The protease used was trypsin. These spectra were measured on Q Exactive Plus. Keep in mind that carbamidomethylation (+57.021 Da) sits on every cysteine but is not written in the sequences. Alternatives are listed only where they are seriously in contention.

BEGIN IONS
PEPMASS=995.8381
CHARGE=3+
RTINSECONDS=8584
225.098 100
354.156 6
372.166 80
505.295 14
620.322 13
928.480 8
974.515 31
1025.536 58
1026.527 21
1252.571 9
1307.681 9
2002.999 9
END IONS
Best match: SHFPQSWLWTIEELKEPEKN(deam)GISTK [0.90]
Mods: deamidation on N20 | Chemical formula: C137H205N33O42 | Monoisotopic mass: 2984.4920 Da | Cleavages seen: 6 of 24 | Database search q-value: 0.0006 | Precursor neutral mass: 2984.492 Da | Residues the ladder does not order: S1-H2, P4-L8, W9-E16, P17-K19, G21-K25
Interpreted peaks: [(225.098, "b2"), (372.166, "b3"), (974.515, "y9"), (505.295, "y5"), (620.322, "y6"), (1307.681, "y22^2+"), (2002.999, "y17"), (1252.571, "b10-18"), (354.156, "b3-18")]